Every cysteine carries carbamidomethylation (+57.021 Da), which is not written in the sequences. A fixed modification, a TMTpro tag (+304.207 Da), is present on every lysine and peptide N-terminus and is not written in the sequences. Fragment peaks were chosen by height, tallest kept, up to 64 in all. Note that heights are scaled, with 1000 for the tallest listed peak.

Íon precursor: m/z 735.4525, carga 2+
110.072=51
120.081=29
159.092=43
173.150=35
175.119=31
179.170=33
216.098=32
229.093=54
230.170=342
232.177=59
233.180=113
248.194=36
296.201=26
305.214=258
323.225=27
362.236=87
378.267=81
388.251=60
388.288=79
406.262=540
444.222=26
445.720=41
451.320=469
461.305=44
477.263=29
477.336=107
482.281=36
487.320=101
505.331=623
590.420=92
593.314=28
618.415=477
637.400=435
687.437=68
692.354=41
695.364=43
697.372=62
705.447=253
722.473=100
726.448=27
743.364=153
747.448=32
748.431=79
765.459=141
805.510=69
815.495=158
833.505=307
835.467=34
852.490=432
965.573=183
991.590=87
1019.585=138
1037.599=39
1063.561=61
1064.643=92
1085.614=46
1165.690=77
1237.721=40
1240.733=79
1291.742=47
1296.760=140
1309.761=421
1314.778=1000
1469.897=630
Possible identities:
1. TVISQWK, 99%
PTMs: only the fixed ones; Precursor error: +0.4 ppm; Explained intensity: 62%; Backbone bonds with an ion: 6 of 6; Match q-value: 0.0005; From protein: Methylmalonate-semialdehyde/malonate-semialdehyde dehydrogenase [acylating], mitochondrial (ALDH6A1, A0A9F3VZN7); Protein's organism: Python bivittatus; Order taken from the database: none
Assignments:
451.320,y1
637.400,y2
765.459,y3
852.490,y4
965.573,y5
1064.643,y6
406.262,b1
505.331,b2
618.415,b3
705.447,b4
833.505,b5
1019.585,b6
747.448,y3-18
748.431,y3-17
835.467,y4-17
487.320,b2-18
687.437,b4-18
815.495,b5-18
378.267,a1
477.336,a2
590.420,a3
805.510,a5
991.590,a6
726.448,precursor-18(2+)
1469.897,precursor
216.098,SQ internal
159.092,imm W
305.214,cleaved tag

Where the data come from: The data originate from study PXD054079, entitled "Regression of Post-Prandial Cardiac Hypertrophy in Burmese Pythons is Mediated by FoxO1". Sampled organism(s): Python bivittatus. The sample: material: heart ventricle tissue; mixed: pooled feeding timepoints (TMT multiplex). Digestion of the proteins employed trypsin. The instrument in this experiment was Q Exactive HF-X. Processing: isotope clusters collapsed and converted to charge 1; other peaks left as measured.